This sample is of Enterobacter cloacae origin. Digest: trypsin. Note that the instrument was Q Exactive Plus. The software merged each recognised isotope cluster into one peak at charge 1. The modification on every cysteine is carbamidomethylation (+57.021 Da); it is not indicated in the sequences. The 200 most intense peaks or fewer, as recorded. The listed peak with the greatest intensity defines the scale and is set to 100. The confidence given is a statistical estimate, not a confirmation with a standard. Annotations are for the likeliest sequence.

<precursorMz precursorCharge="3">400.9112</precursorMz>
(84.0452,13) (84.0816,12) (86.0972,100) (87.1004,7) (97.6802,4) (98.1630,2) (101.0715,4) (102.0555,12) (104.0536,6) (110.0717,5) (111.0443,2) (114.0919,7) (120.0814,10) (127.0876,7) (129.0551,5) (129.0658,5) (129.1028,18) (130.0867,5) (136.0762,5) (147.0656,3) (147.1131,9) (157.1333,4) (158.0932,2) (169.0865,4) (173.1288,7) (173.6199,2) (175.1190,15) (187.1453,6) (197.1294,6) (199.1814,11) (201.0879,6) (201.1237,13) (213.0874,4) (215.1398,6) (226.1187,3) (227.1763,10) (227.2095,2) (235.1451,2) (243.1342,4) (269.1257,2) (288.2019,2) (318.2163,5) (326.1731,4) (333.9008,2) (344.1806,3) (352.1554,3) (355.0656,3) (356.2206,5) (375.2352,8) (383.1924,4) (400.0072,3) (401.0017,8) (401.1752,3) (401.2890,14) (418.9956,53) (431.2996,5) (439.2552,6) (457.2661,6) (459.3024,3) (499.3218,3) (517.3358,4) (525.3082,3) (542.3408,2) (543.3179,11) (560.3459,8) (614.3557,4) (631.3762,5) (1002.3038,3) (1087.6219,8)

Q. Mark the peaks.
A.
mz,ion
84.05,imm. E-H2O
84.08,imm. K-NH3
86.10,imm. L/I
87.10,imm. L/I M+1
102.06,imm. E
129.10,y1-H2O
130.09,y1-NH3
147.11,y1
199.18,a2
227.18,b2
318.22,y2
326.17,int LET-H2O
344.18,int LET
356.22,b3
431.30,y3
439.26,b4-H2O
457.27,b4
542.34,y4-H2O
543.32,y4-NH3
560.35,y4
614.36,y5-NH3
631.38,y5
1087.62,y9

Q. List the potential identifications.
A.
  ILETLAEIK(+43.01)K (prob. 90%)

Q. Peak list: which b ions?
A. b2, b3 and b4.

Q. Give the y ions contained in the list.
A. y1, y2, y3, y4, y5 and y9.